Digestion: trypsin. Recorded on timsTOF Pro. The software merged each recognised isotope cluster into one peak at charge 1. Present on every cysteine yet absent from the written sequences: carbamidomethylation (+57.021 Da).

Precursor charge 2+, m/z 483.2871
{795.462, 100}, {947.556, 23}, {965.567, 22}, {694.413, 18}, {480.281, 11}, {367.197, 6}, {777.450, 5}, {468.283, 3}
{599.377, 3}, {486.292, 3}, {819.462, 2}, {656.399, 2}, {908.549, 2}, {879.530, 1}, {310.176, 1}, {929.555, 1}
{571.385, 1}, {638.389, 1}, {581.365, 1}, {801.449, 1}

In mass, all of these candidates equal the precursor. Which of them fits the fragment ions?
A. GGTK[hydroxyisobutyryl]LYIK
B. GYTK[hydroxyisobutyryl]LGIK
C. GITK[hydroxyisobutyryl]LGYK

Option C, GITK[hydroxyisobutyryl]LGYK. How many b and y ions does each candidate match? 2 for A, 2 for B and 10 for C.

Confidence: fairly high, 90%
Peaks accounted for: 310.18 (y2); 367.20 (y3); 468.28 (b4-H2O); 480.28 (y4); 486.29 (b4); 571.39 (a5); 581.37 (b5-H2O); 599.38 (b5); 638.39 (b6-H2O); 656.40 (b6); 694.41 (y5); 777.45 (y6-H2O); 795.46 (y6); 801.45 (b7-H2O); 819.46 (b7); 908.55 (y7); 965.57 (p)